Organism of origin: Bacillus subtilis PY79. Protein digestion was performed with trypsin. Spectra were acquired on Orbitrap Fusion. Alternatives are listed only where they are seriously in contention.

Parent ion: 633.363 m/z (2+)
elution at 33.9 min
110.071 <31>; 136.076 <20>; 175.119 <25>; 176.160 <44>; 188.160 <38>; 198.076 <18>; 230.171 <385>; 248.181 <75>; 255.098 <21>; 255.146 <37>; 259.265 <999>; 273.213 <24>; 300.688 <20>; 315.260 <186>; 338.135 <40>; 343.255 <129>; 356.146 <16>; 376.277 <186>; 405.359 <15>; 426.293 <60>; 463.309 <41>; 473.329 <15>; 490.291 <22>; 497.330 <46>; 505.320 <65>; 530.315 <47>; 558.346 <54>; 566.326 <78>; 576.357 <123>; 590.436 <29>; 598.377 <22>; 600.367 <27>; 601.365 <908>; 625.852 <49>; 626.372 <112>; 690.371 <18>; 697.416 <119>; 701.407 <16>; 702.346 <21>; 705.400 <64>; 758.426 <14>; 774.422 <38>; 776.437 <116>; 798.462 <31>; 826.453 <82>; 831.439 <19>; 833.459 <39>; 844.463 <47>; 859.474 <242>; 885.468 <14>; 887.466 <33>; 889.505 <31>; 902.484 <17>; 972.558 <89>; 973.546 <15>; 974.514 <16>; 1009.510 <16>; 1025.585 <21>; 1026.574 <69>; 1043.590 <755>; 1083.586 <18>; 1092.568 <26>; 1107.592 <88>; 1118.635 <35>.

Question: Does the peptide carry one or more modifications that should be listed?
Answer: Yes. To be listed: a TMT 6/10/11-plex tag on the N-terminus, oxidation on M2 and a TMT 6/10/11-plex tag on K7.

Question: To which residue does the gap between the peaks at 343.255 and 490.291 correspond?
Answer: A gap of 147.036 fits methionine (M) with oxidation, residue mass 147.035.

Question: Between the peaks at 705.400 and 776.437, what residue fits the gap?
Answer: The peaks are 71.037 apart, matching alanine (A) with residue mass 71.037.

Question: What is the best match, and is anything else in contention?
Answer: [TMT6plex]-LM[Oxidation]AEAEK[TMT6plex] (99%)

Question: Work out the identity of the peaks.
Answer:
precursor-CH4SO 2+	601.365
cleaved tag	230.171
y6-CH4SO	859.474
y1	376.277
a1	315.260
b1	343.255
y3	576.357
y5	776.437
b4-CH4SO	626.372
b6-CH4SO	826.453
y2	505.320
y4	705.400
b2-CH4SO	426.293
y3-H2O	558.346
b3-CH4SO	497.330
b2	490.291
b4	690.371
y5-H2O	758.426